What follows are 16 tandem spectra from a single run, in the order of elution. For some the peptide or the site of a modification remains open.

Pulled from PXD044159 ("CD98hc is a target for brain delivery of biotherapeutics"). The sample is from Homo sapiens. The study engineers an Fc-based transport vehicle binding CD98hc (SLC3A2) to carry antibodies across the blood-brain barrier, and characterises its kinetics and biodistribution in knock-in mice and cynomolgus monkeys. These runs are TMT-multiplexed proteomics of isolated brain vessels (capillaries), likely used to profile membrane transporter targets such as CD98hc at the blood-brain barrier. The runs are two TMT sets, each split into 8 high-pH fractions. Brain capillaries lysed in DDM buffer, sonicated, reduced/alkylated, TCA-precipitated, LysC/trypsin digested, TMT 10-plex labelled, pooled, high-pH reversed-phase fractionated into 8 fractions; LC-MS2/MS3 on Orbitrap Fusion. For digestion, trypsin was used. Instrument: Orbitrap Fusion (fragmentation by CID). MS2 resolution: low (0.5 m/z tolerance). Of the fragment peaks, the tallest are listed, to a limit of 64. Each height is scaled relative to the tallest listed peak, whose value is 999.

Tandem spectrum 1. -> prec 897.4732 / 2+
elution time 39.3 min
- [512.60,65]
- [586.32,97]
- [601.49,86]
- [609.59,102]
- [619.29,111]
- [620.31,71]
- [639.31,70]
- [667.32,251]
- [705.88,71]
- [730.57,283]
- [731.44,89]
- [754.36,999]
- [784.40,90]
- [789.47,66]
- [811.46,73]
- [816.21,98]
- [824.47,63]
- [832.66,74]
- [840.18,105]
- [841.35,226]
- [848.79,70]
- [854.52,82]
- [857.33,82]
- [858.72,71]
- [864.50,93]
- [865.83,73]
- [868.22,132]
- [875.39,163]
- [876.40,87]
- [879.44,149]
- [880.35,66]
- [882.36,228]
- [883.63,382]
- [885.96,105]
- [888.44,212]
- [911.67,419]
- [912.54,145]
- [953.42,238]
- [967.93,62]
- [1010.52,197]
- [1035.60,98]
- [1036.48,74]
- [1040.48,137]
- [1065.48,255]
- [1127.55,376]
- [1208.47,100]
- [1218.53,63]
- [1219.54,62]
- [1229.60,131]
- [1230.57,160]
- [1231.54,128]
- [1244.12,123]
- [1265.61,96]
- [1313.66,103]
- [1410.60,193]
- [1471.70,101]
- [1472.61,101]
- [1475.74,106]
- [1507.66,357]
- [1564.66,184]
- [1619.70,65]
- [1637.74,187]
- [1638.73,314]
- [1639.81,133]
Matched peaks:
586.32	y6
784.40	y8
841.35	y9
1040.48	y12
1127.55	y13
1313.66	y15
1410.60	y16
705.88	y16^2
1507.66	y17
667.32	b5
754.36	b6
811.46	b7
882.36	b8
953.42	b9
1010.52	b10
1208.47	b12
1265.61	b13
1475.74	b15
1619.70	b17
824.47	y9-NH3
864.50	b8-H2O
639.31	a5
888.44	precursor-H2O^2
Proposed sequence: [+229.1629]-GPPGESGAAGPTGPIGSR
ID confidence: firm, 99%
Formula: C73[13C]4H125N22[15N]O26
Error: +2.7 ppm
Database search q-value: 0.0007
Source protein: Collagen alpha-2(I) chain (COL1A2, P08123)

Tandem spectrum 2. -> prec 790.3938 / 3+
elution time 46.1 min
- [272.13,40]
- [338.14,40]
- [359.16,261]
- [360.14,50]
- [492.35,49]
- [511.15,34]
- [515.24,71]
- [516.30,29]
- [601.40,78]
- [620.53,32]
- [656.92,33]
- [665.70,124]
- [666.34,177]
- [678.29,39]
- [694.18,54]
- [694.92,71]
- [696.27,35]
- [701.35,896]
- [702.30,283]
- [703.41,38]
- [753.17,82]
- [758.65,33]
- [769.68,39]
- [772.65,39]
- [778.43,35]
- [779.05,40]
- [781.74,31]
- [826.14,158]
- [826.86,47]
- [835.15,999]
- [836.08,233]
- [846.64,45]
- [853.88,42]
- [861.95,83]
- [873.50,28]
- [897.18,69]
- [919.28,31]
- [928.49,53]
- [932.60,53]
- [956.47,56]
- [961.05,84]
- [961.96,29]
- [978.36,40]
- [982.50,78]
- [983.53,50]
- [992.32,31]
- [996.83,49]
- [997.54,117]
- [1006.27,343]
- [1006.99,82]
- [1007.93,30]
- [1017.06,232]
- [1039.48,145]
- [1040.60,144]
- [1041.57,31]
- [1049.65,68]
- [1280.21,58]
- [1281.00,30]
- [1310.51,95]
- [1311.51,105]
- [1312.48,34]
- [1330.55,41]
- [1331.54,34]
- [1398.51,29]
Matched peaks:
272.13	y2
359.16	y3
515.24	y5
678.29	y6
978.36	y9
1330.55	y13
665.70	y13^2
835.15	y17^2
701.35	b6
982.50	b9
1039.48	b10
956.47	b19^2
1049.65	b21^2
826.14	y17-H2O^2
1006.27	b20^2 or y21^2
360.14	y3 13C
702.30	b6 13C
983.53	b9 13C
1331.54	y13 13C
Proposed sequence: [+229.1629]-AGASGQPPSGPPGTGNEYGVSPR
ID confidence: good, 90%
Formula: C98[13C]4H158N29[15N]O35
Error: -0.6 ppm
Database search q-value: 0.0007
Source protein: Junctional cadherin 5-associated protein (JCAD, Q9P266)

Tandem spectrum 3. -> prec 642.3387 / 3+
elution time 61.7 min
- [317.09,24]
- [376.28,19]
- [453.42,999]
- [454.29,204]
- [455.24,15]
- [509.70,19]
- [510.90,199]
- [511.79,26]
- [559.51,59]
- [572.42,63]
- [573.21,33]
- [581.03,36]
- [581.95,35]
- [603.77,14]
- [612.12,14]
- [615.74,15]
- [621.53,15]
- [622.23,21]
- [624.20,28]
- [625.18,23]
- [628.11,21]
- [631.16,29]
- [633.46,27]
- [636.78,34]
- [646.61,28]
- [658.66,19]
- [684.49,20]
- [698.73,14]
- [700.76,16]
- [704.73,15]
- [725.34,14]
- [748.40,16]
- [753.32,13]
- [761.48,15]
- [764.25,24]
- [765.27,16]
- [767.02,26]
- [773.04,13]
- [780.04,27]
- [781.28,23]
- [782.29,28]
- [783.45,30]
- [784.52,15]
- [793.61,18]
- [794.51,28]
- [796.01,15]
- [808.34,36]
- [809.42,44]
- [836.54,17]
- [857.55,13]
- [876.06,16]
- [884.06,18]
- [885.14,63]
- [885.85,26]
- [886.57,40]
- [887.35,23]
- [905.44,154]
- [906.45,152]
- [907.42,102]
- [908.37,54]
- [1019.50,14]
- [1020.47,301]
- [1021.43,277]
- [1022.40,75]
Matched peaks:
624.20	y6
808.34	y8
905.44	y9
453.42	y9^2
767.02	y14^2
1020.47	b6
510.90	b6^2
622.23	a3
Proposed sequence: [+229.1629]-YQEQELPPSPPSAPR
ID confidence: good, 90%
Formula: C83[13C]4H134N21[15N]O27
Error: +2.6 ppm
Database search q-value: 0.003
Source protein: Ras-related protein R-Ras (RRAS, P10301)

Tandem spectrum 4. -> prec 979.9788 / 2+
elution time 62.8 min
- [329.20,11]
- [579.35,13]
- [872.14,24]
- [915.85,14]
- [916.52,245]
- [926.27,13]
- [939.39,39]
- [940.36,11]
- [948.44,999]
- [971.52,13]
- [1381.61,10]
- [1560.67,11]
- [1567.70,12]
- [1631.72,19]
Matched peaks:
329.20	y3
579.35	b3
939.39	b7
940.36	b7 13C
Proposed sequence: [+229.1629]-SYVSSGEM[+15.9949]M[+15.9949]VGGLAPGR
ID confidence: tentative, 60%
Next best: something else, tentative, 40%

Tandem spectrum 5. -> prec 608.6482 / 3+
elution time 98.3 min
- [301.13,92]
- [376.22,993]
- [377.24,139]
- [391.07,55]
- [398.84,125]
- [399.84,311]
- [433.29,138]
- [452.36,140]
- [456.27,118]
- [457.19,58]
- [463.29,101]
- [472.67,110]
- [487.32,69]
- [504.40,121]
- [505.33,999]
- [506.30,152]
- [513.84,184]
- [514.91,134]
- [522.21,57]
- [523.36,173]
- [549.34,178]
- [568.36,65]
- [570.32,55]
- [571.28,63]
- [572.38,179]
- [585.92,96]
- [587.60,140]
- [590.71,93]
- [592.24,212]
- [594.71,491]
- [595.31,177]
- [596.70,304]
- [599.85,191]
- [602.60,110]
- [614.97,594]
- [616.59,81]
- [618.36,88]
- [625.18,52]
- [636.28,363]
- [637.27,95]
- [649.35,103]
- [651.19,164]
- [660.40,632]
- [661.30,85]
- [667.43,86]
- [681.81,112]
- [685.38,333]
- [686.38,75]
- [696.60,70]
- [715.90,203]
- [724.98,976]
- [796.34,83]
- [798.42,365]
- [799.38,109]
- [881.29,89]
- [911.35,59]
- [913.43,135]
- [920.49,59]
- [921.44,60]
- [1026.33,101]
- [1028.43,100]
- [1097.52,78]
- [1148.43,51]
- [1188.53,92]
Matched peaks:
376.22	y1
505.33	y2
636.28	y3
796.34	y4
398.84	y4^2
911.35	y5
456.27	y5^2
1026.33	y6
513.84	y6^2
570.32	y7^2
301.13	b1
572.38	b4
685.38	b5
798.42	b6
399.84	b6^2
913.43	b7
1028.43	b8
1188.53	b9
594.71	b9^2
660.40	b10^2
724.98	b11^2
487.32	y2-H2O
667.43	b5-H2O
585.92	b9-H2O^2
715.90	b11-H2O^2
602.60	precursor-H2O^3
377.24	y1 13C
506.30	y2 13C
637.27	y3 13C
686.38	b5 13C
799.38	b6 13C
Proposed sequence: [+229.1629]-APSSLIDDC[+57.0215]MEK[+229.1629]
ID confidence: firm, 99%
Formula: C71[13C]8H132N16[15N]2O26S2
Error: +0.9 ppm
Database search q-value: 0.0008
Source protein: TBC1 domain family member 4 (TBC1D4, O60343)

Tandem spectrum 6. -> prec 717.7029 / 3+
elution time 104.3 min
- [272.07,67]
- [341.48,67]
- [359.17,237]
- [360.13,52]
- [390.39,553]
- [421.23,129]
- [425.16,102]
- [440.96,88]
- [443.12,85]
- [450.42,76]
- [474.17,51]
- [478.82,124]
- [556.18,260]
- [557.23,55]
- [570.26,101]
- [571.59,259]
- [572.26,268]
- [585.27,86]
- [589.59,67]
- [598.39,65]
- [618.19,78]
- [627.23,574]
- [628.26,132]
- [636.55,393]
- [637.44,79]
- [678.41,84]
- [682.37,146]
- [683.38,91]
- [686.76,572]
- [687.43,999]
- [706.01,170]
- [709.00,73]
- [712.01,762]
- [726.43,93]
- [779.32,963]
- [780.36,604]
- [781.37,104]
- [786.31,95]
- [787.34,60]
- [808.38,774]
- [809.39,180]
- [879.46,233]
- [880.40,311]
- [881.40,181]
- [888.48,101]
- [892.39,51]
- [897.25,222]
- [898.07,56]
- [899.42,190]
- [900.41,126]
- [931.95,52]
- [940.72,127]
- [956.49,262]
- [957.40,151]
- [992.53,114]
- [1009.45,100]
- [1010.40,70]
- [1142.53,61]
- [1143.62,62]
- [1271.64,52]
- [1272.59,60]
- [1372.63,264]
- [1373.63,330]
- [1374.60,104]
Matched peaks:
272.07	y2
359.17	y3
585.27	y5
682.37	y6
779.32	y7
390.39	y7^2
880.40	y8
440.96	y8^2
1009.45	y9
598.39	y10^2
570.26	b4
786.31	b6
899.42	b7
956.49	b8
478.82	b8^2
1142.53	b9
572.26	b9^2
1271.64	b10
636.55	b10^2
1372.63	b11
686.76	b11^2
897.25	b15^2
940.72	b16^2
726.43	b12-H2O^2
627.23	y11^2 or b10-H2O^2
712.01	precursor-H2O^3
360.13	y3 13C
780.36	y7 13C
787.34	b6 13C
900.41	b7 13C
957.40	b8 13C
1010.40	y9 13C
Proposed sequence: [+229.1629]-GSPVSEIGWETPPPESPR
ID confidence: firm, 99%
Formula: C93[13C]4H148N23[15N]O31
Error: +1.0 ppm
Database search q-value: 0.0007
Source protein: Beta-1-syntrophin (SNTB1, Q13884)

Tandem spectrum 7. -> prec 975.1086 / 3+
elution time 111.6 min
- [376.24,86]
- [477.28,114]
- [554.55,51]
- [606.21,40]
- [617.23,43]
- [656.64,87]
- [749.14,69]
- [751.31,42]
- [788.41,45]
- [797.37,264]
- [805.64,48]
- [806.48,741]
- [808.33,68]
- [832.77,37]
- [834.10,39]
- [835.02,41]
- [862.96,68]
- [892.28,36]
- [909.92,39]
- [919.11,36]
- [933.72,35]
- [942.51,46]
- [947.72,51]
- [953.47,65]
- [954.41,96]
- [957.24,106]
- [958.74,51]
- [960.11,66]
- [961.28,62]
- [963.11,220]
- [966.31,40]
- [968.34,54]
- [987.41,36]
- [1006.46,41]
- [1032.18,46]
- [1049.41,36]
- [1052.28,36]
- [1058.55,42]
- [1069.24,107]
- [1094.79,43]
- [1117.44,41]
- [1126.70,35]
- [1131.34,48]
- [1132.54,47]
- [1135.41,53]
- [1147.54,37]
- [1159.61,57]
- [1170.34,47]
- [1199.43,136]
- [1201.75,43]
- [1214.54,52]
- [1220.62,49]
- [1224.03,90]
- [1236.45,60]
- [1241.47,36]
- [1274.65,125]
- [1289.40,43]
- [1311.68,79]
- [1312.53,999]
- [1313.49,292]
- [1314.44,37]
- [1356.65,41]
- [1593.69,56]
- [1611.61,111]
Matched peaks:
376.24	y1
477.28	y2
808.33	y5
968.34	y6
1241.47	y9
1356.65	y10
1611.61	y13
806.48	y13^2
862.96	y14^2
617.23	b3
892.28	b5
1052.28	b6
1199.43	b7
1312.53	b8
1058.55	b16^2
1159.61	b18^2
1224.03	b19^2
1274.65	b20^2
1593.69	y13-H2O
797.37	y13-H2O^2
832.77	b12-H2O^2
1049.41	b16-H2O^2
1313.49	b8 13C
Proposed sequence: [+229.1629]-C[+57.0215]NLC[+57.0215]DC[+57.0215]FLPGTDATTC[+57.0215]DSETK[+229.1629]
ID confidence: firm, 99%
Formula: C113[13C]8H193N29[15N]2O44S4
Error: +4.4 ppm
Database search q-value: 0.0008
Source protein: Laminin subunit alpha-2 (LAMA2, P24043)

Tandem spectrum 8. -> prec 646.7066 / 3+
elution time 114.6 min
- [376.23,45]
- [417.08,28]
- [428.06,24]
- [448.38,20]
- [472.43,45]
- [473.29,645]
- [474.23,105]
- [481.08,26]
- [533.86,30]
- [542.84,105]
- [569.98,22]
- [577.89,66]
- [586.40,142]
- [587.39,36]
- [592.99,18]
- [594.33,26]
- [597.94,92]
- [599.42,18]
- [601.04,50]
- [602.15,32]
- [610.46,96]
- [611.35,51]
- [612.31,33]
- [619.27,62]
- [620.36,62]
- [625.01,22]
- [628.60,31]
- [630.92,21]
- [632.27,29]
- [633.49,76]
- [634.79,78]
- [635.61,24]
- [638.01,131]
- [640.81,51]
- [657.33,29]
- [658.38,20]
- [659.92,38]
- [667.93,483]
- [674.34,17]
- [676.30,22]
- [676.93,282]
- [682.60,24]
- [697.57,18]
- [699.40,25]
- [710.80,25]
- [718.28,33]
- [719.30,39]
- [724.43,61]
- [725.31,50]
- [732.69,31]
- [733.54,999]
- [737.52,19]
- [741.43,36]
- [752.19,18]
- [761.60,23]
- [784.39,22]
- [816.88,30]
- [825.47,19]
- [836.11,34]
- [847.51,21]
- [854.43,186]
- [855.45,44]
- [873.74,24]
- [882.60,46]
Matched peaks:
376.23	y1
473.29	y2
586.40	y3
657.33	y4
542.84	y9^2
741.43	b5
854.43	b6
597.94	b10^2
676.93	b12^2
733.54	b13^2
667.93	b12-H2O^2
587.39	y3 13C
855.45	b6 13C
Proposed sequence: [+229.1629]-DEPGLLPEGGSALPK[+229.1629]
ID confidence: firm, 99%
Formula: C81[13C]8H146N18[15N]2O27
Error: +5.4 ppm
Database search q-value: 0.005
Source protein: NHS-like protein 2 (NHSL2, Q5HYW2)

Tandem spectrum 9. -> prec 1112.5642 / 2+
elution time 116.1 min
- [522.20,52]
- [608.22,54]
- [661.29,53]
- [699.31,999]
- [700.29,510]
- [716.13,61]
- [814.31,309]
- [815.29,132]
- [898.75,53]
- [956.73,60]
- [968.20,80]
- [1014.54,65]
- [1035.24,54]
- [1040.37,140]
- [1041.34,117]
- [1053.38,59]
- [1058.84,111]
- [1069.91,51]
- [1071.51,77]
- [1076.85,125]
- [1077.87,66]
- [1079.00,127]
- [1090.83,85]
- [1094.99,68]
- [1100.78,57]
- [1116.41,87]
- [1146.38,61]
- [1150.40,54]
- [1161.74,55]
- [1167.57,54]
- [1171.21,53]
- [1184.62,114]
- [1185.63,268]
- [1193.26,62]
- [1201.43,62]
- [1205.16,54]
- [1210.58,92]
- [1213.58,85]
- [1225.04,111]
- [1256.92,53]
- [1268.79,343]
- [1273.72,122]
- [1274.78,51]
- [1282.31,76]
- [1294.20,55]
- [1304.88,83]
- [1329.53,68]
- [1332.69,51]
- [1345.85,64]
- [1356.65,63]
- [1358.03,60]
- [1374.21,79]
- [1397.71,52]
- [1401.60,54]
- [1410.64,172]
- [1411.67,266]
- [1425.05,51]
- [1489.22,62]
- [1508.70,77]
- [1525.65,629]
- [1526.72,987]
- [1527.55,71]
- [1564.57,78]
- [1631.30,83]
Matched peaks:
1040.37	y9
1210.58	y11
1525.65	y14
1014.54	b8
1071.51	b9
1184.62	b10
1053.38	b9-H2O
1167.57	b10-NH3
699.31	y6 or b5
814.31	y7 or b6
1410.64	y13 or b12
1041.34	y9 13C
Proposed sequence: [+229.1629]-TSPSPDSLGLPEDPC[+57.0215]LGPR
ID confidence: good, 90%
Formula: C92[13C]4H155N24[15N]O33S
Error: +4.2 ppm
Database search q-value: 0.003
Source protein: Capping protein, Arp2/3 and myosin-I linker protein 2 (CARMIL2, Q6F5E8)

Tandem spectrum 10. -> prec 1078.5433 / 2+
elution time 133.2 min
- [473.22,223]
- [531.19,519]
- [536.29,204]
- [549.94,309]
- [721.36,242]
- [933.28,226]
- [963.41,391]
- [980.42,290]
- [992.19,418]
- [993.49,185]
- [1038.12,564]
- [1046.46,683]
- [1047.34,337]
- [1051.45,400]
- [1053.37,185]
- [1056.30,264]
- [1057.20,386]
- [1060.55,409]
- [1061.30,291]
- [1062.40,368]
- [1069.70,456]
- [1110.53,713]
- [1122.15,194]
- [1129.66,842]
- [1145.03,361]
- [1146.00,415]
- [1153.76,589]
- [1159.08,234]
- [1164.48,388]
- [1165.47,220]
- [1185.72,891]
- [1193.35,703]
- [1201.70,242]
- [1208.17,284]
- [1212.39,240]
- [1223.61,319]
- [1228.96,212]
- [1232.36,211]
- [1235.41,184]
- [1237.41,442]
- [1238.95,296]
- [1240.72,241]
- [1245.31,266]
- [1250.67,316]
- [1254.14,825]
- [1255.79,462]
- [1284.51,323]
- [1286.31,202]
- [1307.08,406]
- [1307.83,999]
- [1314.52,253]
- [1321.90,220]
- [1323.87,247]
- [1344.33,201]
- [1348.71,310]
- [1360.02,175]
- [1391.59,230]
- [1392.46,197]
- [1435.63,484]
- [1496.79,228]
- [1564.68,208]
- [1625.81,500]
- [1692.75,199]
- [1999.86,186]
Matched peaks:
536.29	y2
963.41	y6
1110.53	y7
1223.61	y8
1496.79	y10
1625.81	y11
531.19	b3
933.28	b6
1046.46	b7
1250.67	b9
1069.70	precursor-H2O^2
1047.34	b7 13C
Proposed sequence: [+229.1629]-DADEC[+57.0215]LLFGQEIC[+57.0215]K[+229.1629]
ID confidence: firm, 99%
Formula: C87[13C]8H152N20[15N]2O30S2
Error: +1.2 ppm
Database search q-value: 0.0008
Source protein: Latent-transforming growth factor beta-binding protein 1 (LTBP1, Q14766)

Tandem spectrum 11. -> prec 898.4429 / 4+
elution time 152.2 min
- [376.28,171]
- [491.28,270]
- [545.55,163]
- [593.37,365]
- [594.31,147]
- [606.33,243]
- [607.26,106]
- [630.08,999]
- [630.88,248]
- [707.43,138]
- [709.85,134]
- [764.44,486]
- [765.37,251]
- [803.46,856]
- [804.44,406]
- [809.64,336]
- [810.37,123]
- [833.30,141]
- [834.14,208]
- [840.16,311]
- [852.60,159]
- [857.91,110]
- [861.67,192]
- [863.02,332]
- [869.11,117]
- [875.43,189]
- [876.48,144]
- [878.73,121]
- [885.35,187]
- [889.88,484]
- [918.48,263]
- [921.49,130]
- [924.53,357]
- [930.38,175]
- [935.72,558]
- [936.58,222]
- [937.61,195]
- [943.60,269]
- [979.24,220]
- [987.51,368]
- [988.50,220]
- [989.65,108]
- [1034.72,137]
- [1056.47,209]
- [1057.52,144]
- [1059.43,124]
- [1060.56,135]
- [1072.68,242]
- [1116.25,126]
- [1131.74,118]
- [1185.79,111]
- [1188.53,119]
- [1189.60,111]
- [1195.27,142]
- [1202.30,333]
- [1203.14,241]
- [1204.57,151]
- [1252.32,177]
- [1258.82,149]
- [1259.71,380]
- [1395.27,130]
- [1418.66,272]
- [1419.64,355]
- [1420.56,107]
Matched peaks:
376.28	y1
491.28	y2
606.33	y3
707.43	y4
764.44	y5
1056.47	y7
861.67	y14^2
1204.57	y20^2
593.37	b3
803.46	b5
987.51	b7
935.72	b15^2
979.24	b16^2
875.43	y6-H2O
1185.79	b21-H2O^2
594.31	b3 13C
607.26	y3 13C
765.37	y5 13C
804.44	b5 13C
988.50	b7 13C
1057.52	y7 13C
Proposed sequence: [+229.1629]-YTVPLPSPVQDSENLSGESGTFYEGTDDK[+229.1629]
ID confidence: good, 90%
Formula: C152[13C]8H242N34[15N]2O57
Error: +2.0 ppm
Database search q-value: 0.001
Source protein: Microtubule-associated protein 2 (MAP2, P11137)

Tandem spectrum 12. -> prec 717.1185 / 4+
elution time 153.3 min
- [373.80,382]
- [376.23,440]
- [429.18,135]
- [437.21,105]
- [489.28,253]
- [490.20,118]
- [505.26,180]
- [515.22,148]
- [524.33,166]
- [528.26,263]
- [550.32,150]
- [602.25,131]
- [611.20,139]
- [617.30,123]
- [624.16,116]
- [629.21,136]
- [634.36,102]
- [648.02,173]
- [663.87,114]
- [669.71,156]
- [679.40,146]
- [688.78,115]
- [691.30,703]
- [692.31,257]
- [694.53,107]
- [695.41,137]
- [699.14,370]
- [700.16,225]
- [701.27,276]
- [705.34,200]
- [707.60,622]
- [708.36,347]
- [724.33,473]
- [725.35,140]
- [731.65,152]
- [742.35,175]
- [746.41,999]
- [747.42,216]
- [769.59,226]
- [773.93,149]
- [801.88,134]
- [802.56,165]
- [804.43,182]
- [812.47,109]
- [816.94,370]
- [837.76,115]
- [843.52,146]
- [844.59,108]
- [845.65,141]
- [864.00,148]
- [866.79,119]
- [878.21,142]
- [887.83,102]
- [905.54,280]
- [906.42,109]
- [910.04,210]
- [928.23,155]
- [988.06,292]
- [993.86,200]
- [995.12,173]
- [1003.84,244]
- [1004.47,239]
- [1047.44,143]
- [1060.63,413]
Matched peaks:
437.21	y3
550.32	y4
746.41	y6
373.80	y6^2
801.88	y14^2
866.79	y15^2
910.04	y16^2
1047.44	b9
816.94	b14^2
845.65	b15^2
1060.63	b19^2
747.42	y6 13C
Proposed sequence: [+229.1629]-AAASMGDTLSEQQLGDSDIPVIVYR
ID confidence: good, 90%
Formula: C120[13C]4H202N31[15N]O43S
Error: +0.7 ppm
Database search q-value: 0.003
Source protein: Arf-GAP with Rho-GAP domain, ANK repeat and PH domain-containing protein 1 (ARAP1, Q96P48)

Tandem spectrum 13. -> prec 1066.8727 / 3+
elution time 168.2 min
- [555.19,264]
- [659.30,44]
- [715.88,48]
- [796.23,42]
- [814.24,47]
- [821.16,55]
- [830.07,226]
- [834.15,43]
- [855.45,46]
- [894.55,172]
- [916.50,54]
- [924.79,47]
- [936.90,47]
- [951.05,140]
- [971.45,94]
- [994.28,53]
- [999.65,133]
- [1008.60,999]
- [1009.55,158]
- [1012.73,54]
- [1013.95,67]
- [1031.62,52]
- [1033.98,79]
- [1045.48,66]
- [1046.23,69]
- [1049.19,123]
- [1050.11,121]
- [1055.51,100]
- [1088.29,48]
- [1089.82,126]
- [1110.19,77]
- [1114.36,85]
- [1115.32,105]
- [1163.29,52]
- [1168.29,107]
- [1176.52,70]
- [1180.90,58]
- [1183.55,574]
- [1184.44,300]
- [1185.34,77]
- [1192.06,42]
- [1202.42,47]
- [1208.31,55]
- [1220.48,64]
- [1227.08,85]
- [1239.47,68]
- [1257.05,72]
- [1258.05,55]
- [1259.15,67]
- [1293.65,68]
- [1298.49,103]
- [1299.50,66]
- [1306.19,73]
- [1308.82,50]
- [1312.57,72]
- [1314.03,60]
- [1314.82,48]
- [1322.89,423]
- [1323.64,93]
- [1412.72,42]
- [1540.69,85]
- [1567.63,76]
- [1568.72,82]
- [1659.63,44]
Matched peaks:
555.19	y5
971.45	y9
1183.55	y11
1298.49	y12
1540.69	y14
1220.48	b8
659.30	b9^2
715.88	b10^2
830.07	b12^2
894.55	b13^2
951.05	b14^2
1008.60	b15^2
1114.36	b17^2
1322.89	b21^2
1412.72	b10-H2O
999.65	b15-H2O^2
1227.08	y22-NH3^2 or y22-H2O^2
1184.44	y11 13C
1299.50	y12 13C
Proposed sequence: [+229.1629]-RLDDYLNTPLLDEIDPDSAEEPPVSR
ID confidence: good, 90%
Formula: C136[13C]4H221N34[15N]O50
Error: +1.0 ppm
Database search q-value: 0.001
Source protein: Chloride intracellular channel protein 2 (CLIC2, O15247)

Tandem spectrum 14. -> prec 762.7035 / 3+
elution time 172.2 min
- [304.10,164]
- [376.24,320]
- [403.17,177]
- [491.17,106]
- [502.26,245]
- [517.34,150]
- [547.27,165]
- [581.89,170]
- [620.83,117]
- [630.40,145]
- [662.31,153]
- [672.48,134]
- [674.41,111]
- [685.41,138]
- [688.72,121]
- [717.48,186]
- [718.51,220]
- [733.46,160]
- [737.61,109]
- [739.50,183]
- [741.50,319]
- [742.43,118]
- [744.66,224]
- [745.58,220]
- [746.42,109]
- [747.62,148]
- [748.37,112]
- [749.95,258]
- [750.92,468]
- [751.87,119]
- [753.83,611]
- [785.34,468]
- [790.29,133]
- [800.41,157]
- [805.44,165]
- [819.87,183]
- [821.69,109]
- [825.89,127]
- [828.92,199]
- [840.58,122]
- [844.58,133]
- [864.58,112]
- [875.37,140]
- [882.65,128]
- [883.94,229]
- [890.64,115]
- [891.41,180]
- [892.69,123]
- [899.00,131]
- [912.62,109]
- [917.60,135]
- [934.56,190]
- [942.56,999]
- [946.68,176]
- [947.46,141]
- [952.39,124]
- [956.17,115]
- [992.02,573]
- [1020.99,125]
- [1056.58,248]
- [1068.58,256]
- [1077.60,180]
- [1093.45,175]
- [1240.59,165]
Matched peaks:
304.10	y2
403.17	y3
502.26	y4
630.40	y5
717.48	y6
917.60	y8
1093.45	b7
1240.59	b8
620.83	b8^2
685.41	b9^2
749.95	b10^2
785.34	b11^2
828.92	b12^2
942.56	b14^2
992.02	b15^2
1056.58	b16^2
517.34	a3
Proposed sequence: [+229.1629]-AEDC[+57.0215]FQLFEEASQVVER
ID confidence: good, 90%
Formula: C96[13C]4H153N24[15N]O34S
Error: +2.2 ppm
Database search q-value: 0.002
Source protein: Nesprin-1 (SYNE1, Q8NF91)

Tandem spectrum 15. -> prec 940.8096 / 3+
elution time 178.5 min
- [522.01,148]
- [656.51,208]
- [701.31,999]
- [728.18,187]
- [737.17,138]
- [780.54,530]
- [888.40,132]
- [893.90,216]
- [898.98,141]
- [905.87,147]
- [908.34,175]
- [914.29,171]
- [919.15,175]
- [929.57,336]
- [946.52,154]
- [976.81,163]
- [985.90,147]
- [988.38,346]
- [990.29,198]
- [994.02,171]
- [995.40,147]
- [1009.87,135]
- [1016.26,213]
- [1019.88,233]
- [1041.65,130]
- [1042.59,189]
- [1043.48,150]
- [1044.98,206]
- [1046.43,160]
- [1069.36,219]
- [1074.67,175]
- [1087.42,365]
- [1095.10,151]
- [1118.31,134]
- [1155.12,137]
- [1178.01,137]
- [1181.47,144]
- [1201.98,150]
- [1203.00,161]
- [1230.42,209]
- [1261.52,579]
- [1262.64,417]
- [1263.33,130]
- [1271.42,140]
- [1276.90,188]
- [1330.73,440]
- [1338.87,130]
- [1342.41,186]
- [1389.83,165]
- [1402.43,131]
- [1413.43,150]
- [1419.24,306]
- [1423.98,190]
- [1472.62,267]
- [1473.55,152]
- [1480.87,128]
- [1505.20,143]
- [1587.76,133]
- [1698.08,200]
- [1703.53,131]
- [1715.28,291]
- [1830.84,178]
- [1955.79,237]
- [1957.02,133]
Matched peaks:
522.01	y4
1261.52	y11
888.40	b6
1016.26	b8
1330.73	b12
701.31	b13^2
1472.62	b14
780.54	b15^2
929.57	y19-H2O^2
1019.88	b20-H2O^2
988.38	a8
893.90	y18-H2O^2 or b17^2
1262.64	y11 13C
1473.55	b14 13C
Proposed sequence: [+229.1629]-LSLESEGAGEGAAASPELSALEEAFR
ID confidence: good, 90%
Formula: C118[13C]4H195N30[15N]O45
Error: +1.5 ppm
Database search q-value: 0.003
Source protein: Tubulin polymerization-promoting protein (TPPP, O94811)

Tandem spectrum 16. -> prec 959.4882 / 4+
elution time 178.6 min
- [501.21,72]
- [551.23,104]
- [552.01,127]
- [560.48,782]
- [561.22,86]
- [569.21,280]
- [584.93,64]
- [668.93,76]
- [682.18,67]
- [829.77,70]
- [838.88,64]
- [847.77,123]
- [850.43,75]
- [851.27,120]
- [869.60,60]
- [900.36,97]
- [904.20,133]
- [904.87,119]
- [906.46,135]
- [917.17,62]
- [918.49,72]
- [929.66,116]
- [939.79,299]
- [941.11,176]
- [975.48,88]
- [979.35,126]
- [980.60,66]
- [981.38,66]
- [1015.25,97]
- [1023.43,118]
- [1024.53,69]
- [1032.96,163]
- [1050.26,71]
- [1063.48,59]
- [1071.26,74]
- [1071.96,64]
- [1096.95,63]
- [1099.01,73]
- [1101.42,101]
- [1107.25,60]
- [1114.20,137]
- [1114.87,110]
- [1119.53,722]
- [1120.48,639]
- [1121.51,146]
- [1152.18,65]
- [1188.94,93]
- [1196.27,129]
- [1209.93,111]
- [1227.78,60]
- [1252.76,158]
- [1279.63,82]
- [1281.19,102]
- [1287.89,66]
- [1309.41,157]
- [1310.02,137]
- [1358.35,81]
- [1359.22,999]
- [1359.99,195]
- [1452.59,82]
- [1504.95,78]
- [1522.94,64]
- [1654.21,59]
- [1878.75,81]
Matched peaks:
569.21	y5
682.18	y6
1119.53	y10
560.48	y10^2
1015.25	y19^2
1071.26	y20^2
501.21	b3
850.43	b6
1032.96	b17^2
1114.20	b18^2
1309.41	b22^2
551.23	y5-H2O
1101.42	y10-H2O
1023.43	b17-H2O^2
979.35	b7 or y18^2
1120.48	y10 13C
Proposed sequence: [+229.1629]-ATVYSVEQDNDLELADAYYLGGVPPDQLPPSLR
ID confidence: good, 90%
Formula: C169[13C]4H265N40[15N]O57
Error: +0.9 ppm
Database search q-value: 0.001
Source protein: Laminin subunit alpha-5 (LAMA5, O15230)